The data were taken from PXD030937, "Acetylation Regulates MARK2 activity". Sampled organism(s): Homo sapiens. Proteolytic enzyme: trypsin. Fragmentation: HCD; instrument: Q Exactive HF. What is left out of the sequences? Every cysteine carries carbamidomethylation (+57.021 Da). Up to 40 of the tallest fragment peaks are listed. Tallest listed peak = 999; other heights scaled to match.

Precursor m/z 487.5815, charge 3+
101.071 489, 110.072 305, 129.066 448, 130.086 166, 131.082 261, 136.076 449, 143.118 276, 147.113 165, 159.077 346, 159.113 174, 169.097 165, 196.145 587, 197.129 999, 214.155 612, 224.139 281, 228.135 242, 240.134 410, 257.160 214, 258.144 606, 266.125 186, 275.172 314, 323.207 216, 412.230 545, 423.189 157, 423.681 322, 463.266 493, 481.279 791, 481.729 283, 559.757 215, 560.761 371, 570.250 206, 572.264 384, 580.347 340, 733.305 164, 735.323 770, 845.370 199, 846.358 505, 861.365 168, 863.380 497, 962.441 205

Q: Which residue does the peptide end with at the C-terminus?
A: The residue is lysine (K).

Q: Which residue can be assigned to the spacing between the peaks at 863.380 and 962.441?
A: The gap is 99.061, which matches valine (V), residue mass 99.068.

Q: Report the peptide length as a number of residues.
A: It has 12 residues.

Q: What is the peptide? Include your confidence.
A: QIVSAVQYCHQK
Est. probability: 99%

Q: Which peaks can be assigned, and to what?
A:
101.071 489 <a1>, 110.072 305 <imm(H)>, 129.066 448 <unknown>, 130.086 166 <y1-NH3>, 131.082 261 <internal SA-CO>, 136.076 449 <imm(Y)>, 143.118 276 <unknown>, 147.113 165 <y1>, 159.077 346 <internal SA>, 159.113 174 <unknown>, 169.097 165 <unknown>, 196.145 587 <unknown>, 197.129 999 <unknown>, 214.155 612 <a2>, 224.139 281 <b2-H2O>, 228.135 242 <internal VQ>, 240.134 410 <unknown>, 257.160 214 <y2-H2O>, 258.144 606 <y2-NH3>, 266.125 186 <internal HQ>, 275.172 314 <y2>, 323.207 216 <b3-H2O>, 412.230 545 <y3>, 423.189 157 <unknown>, 423.681 322 <y6-NH3++>, 463.266 493 <unknown>, 481.279 791 <b5-H2O>, 481.729 283 <y7++>, 559.757 215 <unknown>, 560.761 371 <y9++>, 570.250 206 <unknown>, 572.264 384 <y4>, 580.347 340 <b6-H2O>, 733.305 164 <unknown>, 735.323 770 <y5>, 845.370 199 <unknown>, 846.358 505 <y6-NH3>, 861.365 168 <unknown>, 863.380 497 <y6>, 962.441 205 <y7>